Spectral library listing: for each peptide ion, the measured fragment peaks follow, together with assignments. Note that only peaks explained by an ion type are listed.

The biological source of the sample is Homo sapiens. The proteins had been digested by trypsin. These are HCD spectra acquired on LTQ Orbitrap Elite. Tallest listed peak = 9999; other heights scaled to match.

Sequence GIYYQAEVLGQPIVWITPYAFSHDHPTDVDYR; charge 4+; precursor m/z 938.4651
'136.076': 5815 (imm Y), '143.118': 978 (a2), '159.092': 2370 (imm W), '171.113': 865 (b2), '175.120': 870 (y1), '183.150': 3457 (PI-CO internal), '185.166': 401 (VL-CO internal), '186.088': 784 (GQ internal),
'187.145': 388 (IT-CO internal), '201.088': 525 (AE internal), '211.145': 2793 (PI internal), '213.161': 400 (VL internal), '215.140': 471 (IT internal), '233.130': 528 (PY-CO internal), '261.124': 504 (PY internal), '272.177': 1249 (WI-CO internal),
'286.156': 1452 (VW internal), '292.130': 785 (YQ internal), '299.140': 908 (YY-CO internal), '299.173': 779 (LGQ internal), '300.155': 416 (AEV internal), '300.171': 423 (WI internal), '310.213': 1813 (PIV internal), '327.135': 467 (YY internal),
'329.147': 406 (QAE internal), '332.161': 716 (PYA internal), '334.177': 1915 (b3), '338.183': 9999 (y2), '399.242': 510 (IVW internal), '401.219': 423 (WIT internal), '453.209': 422 (y3), '455.192': 563 (YYQ internal),
'496.293': 961 (PIVW internal), '552.279': 1514 (y4), '609.379': 480 (PIVWI internal), '744.830': 459 (y12++), '780.349': 648 (y13++), '825.378': 470 (b7), '865.407': 2746 (y7), '901.399': 458 (y15-H2O++),
'910.407': 2968 (y15++), '924.447': 1083 (b8), '960.931': 2237 (y16++), '1002.466': 2802 (y8), '1017.473': 943 (y17++), '1037.532': 535 (b9), '1110.514': 1312 (y18++), '1117.492': 774 (y9),
'1160.049': 712 (y19++), '1222.613': 523 (b11), '1254.553': 645 (y10), '1341.586': 692 (y11), '1488.649': 449 (y12), '1819.809': 995 (y15)
How sure: very high

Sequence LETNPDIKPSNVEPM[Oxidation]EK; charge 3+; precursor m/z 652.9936
'129.103': 7655 (y1-H2O), '130.087': 860 (y1-NH3), '147.113': 1079 (y1), '185.093': 1588 (PS internal), '188.104': 565 (TN-CO internal), '198.089': 644 (TN-H2O internal), '212.104': 1081 (NP internal), '213.088': 9999 (PD internal),
'215.140': 9799 (a2), '216.099': 3076 (TN internal), '231.099': 501 (ET internal), '242.187': 1854 (IK internal), '243.134': 6440 (b2), '245.096': 1327 (PM[Oxidation] internal), '258.145': 811 (y2-H2O), '276.157': 768 (y2),
'299.136': 626 (PSN internal), '326.172': 4797 (b3-H2O), '327.131': 1096 (NPD internal), '344.182': 944 (b3), '374.138': 1022 (EPM[Oxidation] internal), '398.204': 508 (PSNV internal), '423.192': 1135 (y3), '428.177': 945 (TNPD internal),
'440.214': 1003 (b4-H2O), '454.268': 1367 (PDIK internal), '456.247': 5463 (b8++), '520.245': 8134 (y4), '523.748': 947 (y9++), '527.247': 1426 (PSNVE internal), '587.797': 1244 (y10++), '631.279': 986 (y5-H2O),
'644.336': 578 (y11++), '649.291': 1283 (y5), '718.376': 857 (y13-CH4SO++), '748.355': 553 (y6), '750.376': 1507 (y13++), '885.437': 505 (y8-CH4SO), '949.438': 770 (y8), '982.486': 5424 (y9-CH4SO),
'1028.477': 507 (y9-H2O), '1046.484': 6132 (y9), '1110.582': 1371 (y10-CH4SO), '1174.584': 976 (y10)
How sure: very high